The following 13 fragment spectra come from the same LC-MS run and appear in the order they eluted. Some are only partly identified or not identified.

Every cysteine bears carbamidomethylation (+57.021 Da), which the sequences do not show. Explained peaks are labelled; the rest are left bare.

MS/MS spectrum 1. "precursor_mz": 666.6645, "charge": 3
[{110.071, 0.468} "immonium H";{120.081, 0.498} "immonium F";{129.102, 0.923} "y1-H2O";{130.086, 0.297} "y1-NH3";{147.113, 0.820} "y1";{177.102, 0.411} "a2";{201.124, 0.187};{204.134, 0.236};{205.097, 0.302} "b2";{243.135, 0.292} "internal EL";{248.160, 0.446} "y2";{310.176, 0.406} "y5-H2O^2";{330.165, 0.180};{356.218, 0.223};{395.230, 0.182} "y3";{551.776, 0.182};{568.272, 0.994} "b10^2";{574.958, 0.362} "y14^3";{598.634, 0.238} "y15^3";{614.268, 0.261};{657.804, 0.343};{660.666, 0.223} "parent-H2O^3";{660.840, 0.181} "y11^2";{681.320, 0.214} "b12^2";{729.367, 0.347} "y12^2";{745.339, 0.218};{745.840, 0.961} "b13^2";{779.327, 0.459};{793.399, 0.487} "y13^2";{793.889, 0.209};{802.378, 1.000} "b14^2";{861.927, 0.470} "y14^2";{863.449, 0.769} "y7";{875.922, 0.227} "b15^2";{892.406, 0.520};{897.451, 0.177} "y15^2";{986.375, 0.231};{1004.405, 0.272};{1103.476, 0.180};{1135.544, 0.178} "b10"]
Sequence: GFAHQHSRVDPEELFTK
Match confidence: 0.99
Other possibilities: -
Bonds covered: 11 of 16
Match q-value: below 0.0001
Protein: Serine/threonine-protein kinase 25 (Stk25, Q9Z2W1)
Organism: Mus musculus

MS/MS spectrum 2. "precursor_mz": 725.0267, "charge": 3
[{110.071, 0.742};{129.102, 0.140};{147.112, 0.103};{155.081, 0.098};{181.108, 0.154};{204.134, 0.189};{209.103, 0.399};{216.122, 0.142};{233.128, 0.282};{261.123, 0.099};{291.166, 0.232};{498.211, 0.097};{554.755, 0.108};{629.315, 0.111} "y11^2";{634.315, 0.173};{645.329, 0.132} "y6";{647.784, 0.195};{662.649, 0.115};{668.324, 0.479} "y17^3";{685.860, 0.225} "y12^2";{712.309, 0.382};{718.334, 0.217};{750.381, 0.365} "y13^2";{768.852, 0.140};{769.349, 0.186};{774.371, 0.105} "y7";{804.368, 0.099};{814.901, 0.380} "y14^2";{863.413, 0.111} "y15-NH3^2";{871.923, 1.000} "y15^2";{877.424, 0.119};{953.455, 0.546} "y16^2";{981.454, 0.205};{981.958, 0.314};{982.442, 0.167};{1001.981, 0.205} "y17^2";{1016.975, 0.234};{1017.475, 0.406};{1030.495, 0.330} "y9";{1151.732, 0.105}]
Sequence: LGPYNEELRAQQEAEAAQR
Match confidence: 0.99
Other possibilities: -
Bonds covered: 10 of 18
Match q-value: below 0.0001
Protein: Tubulin-folding cofactor B (Tbcb, Q9D1E6)
Organism: Mus musculus

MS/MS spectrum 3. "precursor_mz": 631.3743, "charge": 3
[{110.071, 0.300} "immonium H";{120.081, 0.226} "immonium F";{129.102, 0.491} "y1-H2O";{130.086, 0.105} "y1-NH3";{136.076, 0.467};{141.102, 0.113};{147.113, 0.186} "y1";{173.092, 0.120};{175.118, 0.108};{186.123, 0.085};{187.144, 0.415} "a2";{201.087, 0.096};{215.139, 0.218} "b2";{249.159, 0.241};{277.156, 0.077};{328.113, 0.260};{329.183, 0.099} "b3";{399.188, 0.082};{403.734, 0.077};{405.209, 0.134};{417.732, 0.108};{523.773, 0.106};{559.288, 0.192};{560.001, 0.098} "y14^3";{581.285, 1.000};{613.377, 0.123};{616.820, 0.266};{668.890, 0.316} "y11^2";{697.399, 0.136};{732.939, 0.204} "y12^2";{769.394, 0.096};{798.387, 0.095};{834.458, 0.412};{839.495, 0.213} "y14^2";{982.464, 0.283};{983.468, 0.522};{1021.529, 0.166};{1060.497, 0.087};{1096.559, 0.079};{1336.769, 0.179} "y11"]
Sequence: TLNVKPLVTHRFPLEK
Match confidence: 0.90
Other possibilities: -
Bonds covered: 5 of 15
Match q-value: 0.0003
Protein: Sorbitol dehydrogenase (Sord, Q64442)
Organism: Mus musculus

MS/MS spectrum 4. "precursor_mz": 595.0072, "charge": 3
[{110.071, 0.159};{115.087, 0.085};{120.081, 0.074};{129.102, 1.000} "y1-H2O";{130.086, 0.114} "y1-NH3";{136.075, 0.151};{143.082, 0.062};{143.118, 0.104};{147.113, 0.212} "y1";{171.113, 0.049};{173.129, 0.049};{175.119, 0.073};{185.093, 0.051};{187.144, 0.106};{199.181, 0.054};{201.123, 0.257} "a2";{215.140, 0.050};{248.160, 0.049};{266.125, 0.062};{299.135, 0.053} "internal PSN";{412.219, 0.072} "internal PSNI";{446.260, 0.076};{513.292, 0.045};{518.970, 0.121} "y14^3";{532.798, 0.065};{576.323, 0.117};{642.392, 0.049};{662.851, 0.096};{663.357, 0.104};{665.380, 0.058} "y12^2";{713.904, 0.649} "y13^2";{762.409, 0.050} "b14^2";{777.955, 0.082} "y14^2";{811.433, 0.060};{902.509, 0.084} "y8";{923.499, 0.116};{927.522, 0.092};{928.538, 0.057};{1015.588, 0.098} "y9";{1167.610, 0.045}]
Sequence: DIKPSNILLDRSGNIK
Match confidence: 0.90
Other possibilities: -
Bonds covered: 7 of 15
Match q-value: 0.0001

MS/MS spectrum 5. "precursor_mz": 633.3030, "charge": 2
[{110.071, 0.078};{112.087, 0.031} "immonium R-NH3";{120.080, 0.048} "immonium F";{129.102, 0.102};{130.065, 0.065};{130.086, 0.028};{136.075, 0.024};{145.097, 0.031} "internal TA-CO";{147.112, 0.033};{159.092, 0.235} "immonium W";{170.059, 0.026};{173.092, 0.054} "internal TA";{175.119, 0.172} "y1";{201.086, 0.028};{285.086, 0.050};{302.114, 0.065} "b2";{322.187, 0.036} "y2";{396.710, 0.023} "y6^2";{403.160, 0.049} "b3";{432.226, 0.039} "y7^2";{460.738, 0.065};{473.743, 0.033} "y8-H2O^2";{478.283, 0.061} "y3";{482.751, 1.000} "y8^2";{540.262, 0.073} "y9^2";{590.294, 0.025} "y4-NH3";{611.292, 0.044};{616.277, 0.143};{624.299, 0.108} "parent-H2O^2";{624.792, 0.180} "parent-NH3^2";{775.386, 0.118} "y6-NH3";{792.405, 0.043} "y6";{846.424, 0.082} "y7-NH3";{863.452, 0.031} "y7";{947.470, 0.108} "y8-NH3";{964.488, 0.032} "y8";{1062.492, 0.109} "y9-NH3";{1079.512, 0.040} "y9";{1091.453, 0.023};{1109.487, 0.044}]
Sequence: WDTAGQERFR
Match confidence: 0.99
Other possibilities: -
Bonds covered: 7 of 9
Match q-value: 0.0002

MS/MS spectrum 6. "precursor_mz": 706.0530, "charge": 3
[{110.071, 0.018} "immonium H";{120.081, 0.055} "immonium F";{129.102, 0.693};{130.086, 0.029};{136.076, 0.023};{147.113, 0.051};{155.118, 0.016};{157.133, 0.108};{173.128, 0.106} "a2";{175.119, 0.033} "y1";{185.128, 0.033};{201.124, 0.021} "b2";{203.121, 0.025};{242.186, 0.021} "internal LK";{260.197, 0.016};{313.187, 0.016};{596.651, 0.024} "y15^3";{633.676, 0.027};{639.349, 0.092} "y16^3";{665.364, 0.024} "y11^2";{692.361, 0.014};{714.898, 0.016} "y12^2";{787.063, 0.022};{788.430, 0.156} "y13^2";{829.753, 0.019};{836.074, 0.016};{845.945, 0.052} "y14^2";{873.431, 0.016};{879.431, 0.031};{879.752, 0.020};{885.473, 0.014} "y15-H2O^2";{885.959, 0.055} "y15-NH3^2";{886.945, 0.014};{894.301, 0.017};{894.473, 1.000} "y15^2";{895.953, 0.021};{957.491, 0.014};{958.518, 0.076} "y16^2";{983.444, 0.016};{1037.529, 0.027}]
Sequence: SLKPDFVLIRQHAFSMAR
Match confidence: 0.90
Other possibilities: -
Bonds covered: 7 of 17
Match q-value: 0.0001

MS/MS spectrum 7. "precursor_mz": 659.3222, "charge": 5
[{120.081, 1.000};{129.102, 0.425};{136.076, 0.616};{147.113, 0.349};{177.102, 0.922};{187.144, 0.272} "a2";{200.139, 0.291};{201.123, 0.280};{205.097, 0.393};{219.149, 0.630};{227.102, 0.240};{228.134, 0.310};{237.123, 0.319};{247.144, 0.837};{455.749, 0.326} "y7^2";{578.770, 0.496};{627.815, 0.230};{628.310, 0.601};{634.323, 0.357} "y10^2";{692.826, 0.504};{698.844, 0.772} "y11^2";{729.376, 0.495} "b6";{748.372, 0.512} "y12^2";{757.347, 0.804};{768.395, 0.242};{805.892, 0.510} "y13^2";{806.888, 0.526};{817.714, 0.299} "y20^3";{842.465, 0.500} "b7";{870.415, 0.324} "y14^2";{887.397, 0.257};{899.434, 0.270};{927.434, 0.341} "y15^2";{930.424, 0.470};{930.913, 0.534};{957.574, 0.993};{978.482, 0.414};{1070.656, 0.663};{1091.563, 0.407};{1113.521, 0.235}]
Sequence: LTQKEEIPEEELNEDVEEIDHAERELR
Match confidence: 0.90
Other possibilities: -
Bonds covered: 9 of 26
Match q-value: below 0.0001

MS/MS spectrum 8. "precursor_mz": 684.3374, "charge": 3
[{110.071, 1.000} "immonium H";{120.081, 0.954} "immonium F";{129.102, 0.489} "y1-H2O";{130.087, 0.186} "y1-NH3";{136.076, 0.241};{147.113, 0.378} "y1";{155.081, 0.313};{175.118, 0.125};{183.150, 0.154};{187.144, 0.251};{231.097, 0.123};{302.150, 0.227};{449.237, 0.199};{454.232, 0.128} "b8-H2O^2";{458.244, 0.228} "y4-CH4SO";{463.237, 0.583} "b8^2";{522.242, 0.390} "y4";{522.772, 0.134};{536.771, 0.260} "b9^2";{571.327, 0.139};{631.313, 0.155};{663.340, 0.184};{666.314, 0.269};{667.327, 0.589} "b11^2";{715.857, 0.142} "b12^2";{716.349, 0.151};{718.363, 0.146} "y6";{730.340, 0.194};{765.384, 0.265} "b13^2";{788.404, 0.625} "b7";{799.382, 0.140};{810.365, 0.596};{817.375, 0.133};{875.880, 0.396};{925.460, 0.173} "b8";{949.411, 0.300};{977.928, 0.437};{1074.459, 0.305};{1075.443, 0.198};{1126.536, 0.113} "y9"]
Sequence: QDRFAGLHFFNPVPM(+15.99)MK
Match confidence: 0.45
Other possibilities: QDRFAGLHFFNPVPMM(+15.99)K (0.45)
Same sequence; the site is what is uncertain.
Protein: Hydroxyacyl-coenzyme A dehydrogenase, mitochondrial (Hadh, Q61425)
Organism: Mus musculus

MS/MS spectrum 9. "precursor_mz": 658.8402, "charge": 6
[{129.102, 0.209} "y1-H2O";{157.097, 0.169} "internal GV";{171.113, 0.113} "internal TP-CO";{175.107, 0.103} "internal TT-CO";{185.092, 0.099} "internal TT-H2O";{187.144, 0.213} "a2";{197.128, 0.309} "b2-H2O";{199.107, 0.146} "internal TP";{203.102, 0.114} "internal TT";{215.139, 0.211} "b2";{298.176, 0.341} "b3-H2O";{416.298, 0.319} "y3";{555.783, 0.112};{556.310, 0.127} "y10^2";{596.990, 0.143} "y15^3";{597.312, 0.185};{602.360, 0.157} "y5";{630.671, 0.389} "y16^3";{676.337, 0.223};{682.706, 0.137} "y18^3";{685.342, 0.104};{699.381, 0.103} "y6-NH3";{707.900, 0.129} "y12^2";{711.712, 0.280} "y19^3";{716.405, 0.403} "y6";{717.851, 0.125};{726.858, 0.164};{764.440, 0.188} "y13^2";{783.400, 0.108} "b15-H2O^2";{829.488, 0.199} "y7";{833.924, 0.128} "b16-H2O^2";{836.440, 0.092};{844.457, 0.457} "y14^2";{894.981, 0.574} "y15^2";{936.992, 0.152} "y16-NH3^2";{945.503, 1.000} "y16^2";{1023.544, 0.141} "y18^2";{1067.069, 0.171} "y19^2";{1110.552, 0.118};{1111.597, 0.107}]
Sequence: LTTPTYGDLNHLVSATMSGVTTCLRFPGQLNADLRK
Match confidence: 0.90
Other possibilities: -
Bonds covered: 13 of 35
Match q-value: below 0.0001

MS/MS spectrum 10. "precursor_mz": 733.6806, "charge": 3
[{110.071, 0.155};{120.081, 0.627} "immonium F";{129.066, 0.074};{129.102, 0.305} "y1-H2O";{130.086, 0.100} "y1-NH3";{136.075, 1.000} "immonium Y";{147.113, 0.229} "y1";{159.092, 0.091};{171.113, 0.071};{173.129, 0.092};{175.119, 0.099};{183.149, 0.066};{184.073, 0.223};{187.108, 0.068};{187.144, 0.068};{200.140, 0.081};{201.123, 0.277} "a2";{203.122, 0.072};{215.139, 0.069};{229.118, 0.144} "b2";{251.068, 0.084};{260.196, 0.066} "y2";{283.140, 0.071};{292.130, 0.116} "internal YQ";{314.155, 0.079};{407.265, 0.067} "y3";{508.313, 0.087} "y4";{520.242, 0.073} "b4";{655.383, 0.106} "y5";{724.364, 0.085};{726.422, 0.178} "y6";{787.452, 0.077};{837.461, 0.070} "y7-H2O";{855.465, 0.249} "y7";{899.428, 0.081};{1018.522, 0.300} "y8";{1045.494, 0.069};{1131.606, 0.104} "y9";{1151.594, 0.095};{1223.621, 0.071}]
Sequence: DLYQMSDSQLYEAFTFLK
Match confidence: 0.99
Other possibilities: -
Bonds covered: 11 of 17
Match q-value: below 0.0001
Protein: Dihydropyrimidinase-related protein 1 (Crmp1, P97427)
Organism: Mus musculus

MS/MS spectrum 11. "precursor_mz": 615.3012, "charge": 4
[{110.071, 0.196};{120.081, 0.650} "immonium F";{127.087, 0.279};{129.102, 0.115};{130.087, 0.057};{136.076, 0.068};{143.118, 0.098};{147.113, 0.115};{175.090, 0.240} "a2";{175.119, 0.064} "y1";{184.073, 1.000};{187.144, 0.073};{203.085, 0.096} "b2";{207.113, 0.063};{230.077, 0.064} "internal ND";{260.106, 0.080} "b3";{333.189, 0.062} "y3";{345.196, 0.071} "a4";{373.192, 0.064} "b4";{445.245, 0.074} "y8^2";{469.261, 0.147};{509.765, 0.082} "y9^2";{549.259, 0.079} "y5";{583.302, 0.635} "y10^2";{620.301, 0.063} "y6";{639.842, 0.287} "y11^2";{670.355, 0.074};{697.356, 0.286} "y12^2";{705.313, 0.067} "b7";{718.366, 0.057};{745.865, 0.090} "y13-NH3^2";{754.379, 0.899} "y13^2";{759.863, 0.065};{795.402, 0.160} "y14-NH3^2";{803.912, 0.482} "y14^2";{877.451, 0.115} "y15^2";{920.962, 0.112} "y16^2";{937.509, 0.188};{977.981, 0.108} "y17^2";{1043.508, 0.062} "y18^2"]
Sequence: AMGIMNSFVNDIFERIASEASR
Match confidence: 0.99
Other possibilities: -
Bonds covered: 17 of 21
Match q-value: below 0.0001

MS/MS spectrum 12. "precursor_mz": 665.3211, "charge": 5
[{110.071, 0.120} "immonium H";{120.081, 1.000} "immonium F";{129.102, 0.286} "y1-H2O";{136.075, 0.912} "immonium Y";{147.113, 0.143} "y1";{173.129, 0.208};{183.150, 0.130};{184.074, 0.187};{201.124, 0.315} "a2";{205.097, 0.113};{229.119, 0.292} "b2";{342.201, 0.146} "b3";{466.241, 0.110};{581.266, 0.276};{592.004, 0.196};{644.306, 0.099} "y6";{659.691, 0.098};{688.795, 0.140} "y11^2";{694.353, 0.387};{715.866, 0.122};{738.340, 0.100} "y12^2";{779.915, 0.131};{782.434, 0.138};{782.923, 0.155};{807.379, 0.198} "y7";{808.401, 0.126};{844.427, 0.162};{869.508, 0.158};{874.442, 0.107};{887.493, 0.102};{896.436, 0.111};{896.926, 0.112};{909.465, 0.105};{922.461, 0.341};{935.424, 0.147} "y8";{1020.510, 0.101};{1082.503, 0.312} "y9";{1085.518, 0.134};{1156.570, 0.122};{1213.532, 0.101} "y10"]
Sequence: VEIVAINDPFIDLNYMVYMFQYDSTHGK
Match confidence: 0.90
Other possibilities: -
Bonds covered: 10 of 27
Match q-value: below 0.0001

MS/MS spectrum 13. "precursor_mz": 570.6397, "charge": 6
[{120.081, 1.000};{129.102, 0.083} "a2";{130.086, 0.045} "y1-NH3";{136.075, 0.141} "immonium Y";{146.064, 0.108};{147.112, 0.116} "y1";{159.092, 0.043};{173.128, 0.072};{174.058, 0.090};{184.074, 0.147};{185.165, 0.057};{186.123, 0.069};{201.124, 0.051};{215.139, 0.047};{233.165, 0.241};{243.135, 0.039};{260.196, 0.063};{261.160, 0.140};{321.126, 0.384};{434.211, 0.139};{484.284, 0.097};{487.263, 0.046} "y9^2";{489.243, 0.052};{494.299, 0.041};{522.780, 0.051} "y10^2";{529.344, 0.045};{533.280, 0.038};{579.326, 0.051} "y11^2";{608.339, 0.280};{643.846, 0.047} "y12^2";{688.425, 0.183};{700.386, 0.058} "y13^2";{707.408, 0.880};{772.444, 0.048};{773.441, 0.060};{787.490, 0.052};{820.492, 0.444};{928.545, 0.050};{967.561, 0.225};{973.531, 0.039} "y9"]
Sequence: VGAGAPVYMAAVLEYLTAEILELAGNAARDNKK
Match confidence: 0.60
Other possibilities: -

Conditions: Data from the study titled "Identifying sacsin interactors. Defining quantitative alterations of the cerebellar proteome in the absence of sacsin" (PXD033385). Species listed for the study: Homo sapiens and Mus musculus. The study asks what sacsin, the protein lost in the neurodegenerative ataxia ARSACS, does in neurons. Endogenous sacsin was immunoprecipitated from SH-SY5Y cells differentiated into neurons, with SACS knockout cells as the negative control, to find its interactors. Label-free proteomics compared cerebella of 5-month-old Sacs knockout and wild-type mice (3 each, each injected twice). Experimental condition: strain: C57BL/6; material: cerebellum; genotype: wild type; extract: whole tissue lysate (8 M urea); method: Orbitrap Exploris 480. Digested with trypsin. Fragmentation type: HCD.